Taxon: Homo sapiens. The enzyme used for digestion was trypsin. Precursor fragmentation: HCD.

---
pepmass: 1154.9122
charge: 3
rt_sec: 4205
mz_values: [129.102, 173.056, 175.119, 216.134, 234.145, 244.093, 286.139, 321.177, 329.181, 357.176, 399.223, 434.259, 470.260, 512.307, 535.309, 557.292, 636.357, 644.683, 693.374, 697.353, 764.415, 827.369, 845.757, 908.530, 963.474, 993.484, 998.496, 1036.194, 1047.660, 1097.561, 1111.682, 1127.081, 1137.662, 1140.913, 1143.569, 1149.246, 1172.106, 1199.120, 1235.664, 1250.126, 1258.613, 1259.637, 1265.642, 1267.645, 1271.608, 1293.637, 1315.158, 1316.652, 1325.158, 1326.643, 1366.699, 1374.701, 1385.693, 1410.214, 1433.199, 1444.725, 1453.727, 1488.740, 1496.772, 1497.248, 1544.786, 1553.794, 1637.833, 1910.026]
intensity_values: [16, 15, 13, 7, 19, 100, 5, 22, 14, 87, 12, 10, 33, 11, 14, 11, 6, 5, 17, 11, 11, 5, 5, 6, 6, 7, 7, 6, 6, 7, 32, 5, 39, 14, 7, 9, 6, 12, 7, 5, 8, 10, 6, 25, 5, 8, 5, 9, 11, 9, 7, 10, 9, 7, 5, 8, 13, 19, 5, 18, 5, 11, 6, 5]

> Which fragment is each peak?
y2 234.145; y3 321.177; y4 434.259; y5 535.309; y6 636.357; y7 693.374; y8 764.415; y12 1235.664; y17 1910.026; y20^2+ 1127.081; y22^2+ 1199.120; y23^2+ 1267.645; y24^2+ 1325.158; y25^2+ 1374.701; y26^2+ 1410.214; y27^2+ 1453.727; y28^2+ 1497.248; y29^2+ 1553.794; y29^3+ 1036.194; y31^3+ 1097.561; b1 173.056; b2 244.093; b3 357.176; b4 470.260; b5 557.292; b23^2+ 1293.637; b25^2+ 1385.693; y1-H2O 129.102; y2-H2O 216.134; y23-H2O^2+ 1258.613; y24-NH3^2+ 1316.652; y27-H2O^2+ 1444.725; y28-NH3^2+ 1488.740; y29-H2O^2+ 1544.786; b7-H2O 697.353; a3 329.181; precursor-NH3^3+ 1149.246; int AVD 286.139

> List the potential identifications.
(carb)-EALLSSAVDHGSDEVKFRQDLMNIAGTTLSSK (confidence 99%)